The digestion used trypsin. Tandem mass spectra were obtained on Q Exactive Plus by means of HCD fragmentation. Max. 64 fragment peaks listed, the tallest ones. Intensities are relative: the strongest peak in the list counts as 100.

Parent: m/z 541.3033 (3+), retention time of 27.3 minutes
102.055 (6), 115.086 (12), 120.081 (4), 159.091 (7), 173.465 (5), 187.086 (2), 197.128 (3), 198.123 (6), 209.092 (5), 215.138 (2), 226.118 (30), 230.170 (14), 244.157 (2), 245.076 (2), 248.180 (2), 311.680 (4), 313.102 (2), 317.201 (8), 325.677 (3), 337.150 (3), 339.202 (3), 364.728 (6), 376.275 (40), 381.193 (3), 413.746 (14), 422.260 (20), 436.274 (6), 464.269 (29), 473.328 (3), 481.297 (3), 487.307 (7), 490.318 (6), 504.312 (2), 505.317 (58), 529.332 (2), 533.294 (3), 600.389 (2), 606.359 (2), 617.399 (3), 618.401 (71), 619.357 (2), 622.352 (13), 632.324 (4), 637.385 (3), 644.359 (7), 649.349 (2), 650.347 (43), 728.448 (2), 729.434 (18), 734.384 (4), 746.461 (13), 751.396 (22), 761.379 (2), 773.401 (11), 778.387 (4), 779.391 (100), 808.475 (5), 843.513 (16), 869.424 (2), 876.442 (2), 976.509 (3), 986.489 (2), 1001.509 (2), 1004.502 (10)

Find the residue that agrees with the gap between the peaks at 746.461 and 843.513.
The distance between the peaks is 97.052, which fits the residue mass of proline (P), 97.053.

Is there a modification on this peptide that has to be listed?
Yes. Reportable: a TMT 6/10/11-plex tag on the N-terminus and a TMT 6/10/11-plex tag on K9.

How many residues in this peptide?
Peptide length = 9 residues.

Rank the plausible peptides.
[+229.1629]-SFWEPQLEK[+229.1629] - 99%

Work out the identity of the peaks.
102.06 is immonium E, 120.08 is immonium F, 159.09 is immonium W, 198.12 is PQ-CO internal, 226.12 is PQ internal, 230.17 is cleaved tag, 244.16 is y2-H2O++, 317.20 is b1, 339.20 is PQL internal, 364.73 is y4-H2O++, 376.28 is y1, 413.75 is y5-NH3++, 422.26 is y5++, 436.27 is a2, 464.27 is b2, 487.31 is y2-H2O, 505.32 is y2, 600.39 is y3-H2O, 618.40 is y3, 622.35 is a3, 650.35 is b3, 728.45 is y4-H2O, 729.43 is y4-NH3, 746.46 is y4, 751.40 is a4, 761.38 is b4-H2O, 779.39 is b4, 843.51 is y5, 876.44 is b5, 976.51 is a6, 986.49 is b6-H2O, 1004.50 is b6